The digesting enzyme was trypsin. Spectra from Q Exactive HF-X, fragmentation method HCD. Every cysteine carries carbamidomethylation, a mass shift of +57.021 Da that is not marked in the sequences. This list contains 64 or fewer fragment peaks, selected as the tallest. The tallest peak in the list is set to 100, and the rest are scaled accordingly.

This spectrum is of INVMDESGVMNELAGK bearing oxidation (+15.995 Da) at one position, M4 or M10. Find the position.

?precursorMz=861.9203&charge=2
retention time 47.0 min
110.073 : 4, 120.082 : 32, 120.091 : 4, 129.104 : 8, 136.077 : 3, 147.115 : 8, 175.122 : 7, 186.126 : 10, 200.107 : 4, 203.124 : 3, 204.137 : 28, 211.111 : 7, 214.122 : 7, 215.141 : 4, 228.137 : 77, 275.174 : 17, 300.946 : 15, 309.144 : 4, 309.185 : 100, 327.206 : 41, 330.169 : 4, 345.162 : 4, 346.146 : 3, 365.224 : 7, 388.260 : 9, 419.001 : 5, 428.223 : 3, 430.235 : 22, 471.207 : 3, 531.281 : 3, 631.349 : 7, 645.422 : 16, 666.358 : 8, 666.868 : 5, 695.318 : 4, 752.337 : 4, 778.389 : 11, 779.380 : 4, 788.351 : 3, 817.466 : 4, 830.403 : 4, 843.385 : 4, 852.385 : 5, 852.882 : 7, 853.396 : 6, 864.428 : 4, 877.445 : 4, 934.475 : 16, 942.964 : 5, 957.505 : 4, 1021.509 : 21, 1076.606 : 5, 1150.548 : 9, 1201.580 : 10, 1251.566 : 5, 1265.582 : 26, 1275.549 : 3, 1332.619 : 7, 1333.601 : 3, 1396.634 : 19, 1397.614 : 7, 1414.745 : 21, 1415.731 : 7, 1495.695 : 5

So it is M10: INVMDESGVM(+15.99)NELAGK. With the modification on M10 there is a fit to y9 at 934.475, y10 at 1021.509 and y12 at 1265.582; with it on M4 there is not.

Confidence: very strong
Fragment annotation:
y1-H2O	129.104
y1	147.115
y2-H2O	186.126
y2	204.137
b2-NH3	211.111
NV internal	214.122
b2	228.137
y3	275.174
b3	327.206
NVM internal	345.162
VMD internal	346.146
y4	388.260
y6	631.349
y7	778.389
p-NH3^2	853.396
y9	934.475
y10-CH4SO	957.505
y10	1021.509
y11	1150.548
y12-CH4SO	1201.580
y12	1265.582
y13-CH4SO	1332.619
y13	1396.634
y14	1495.695